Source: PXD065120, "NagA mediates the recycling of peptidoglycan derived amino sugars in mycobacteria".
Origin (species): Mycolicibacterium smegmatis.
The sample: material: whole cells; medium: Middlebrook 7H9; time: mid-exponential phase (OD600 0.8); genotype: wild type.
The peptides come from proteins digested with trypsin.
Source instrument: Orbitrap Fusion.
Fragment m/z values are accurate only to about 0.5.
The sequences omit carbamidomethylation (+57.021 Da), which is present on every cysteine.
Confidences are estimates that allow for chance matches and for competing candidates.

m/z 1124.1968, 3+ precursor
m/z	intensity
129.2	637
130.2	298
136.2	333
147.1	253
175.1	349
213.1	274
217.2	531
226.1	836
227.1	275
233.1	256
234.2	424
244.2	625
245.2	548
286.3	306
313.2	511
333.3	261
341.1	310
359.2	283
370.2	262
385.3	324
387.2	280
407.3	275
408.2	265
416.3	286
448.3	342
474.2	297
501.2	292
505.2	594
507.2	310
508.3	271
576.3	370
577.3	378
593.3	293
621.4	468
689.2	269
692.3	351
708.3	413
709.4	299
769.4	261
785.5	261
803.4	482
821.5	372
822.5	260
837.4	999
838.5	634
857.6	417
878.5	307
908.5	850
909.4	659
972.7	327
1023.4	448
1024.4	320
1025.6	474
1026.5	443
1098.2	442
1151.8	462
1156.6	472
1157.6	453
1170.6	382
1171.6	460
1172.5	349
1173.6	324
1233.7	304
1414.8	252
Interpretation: IDGVVHSIGFMPQSGM(+15.99)GINPFFDAPYEDVSK
Match confidence: 75%
Could also be: IDGVVHSIGFM(+15.99)PQSGMGINPFFDAPYEDVSK [25%]
Protein: Enoyl-[acyl-carrier-protein] reductase [NADH] (inhA, P42829)
Protein positions: 88-118
Observed mass: 3369.569 Da
What each peak is under the best match:
129.2	637	y1-H2O
130.2	298	unknown
136.2	333	immonium Y
147.1	253	y1
175.1	349	unknown
213.1	274	unknown
217.2	531	unknown
226.1	836	unknown
227.1	275	unknown
233.1	256	unknown
234.2	424	y2
244.2	625	unknown
245.2	548	unknown
286.3	306	b3
313.2	511	unknown
333.3	261	y3
341.1	310	unknown
359.2	283	unknown
370.2	262	unknown
385.3	324	b4
387.2	280	unknown
407.3	275	unknown
408.2	265	unknown
416.3	286	unknown
448.3	342	y4
474.2	297	unknown
501.2	292	unknown
505.2	594	unknown
507.2	310	unknown
508.3	271	unknown
576.3	370	unknown
577.3	378	y5
593.3	293	a6
621.4	468	b6
689.2	269	unknown
692.3	351	unknown
708.3	413	b7
709.4	299	unknown
769.4	261	unknown
785.5	261	unknown
803.4	482	b8-H2O
821.5	372	b8
822.5	260	unknown
837.4	999	y7
838.5	634	y7 13C
857.6	417	unknown
878.5	307	b9
908.5	850	y8
909.4	659	unknown
972.7	327	unknown
1023.4	448	y9
1024.4	320	y9 13C
1025.6	474	b10
1026.5	443	unknown
1098.2	442	unknown
1151.8	462	unknown
1156.6	472	b11
1157.6	453	unknown
1170.6	382	y10
1171.6	460	unknown
1172.5	349	unknown
1173.6	324	unknown
1233.7	304	unknown
1414.8	252	y12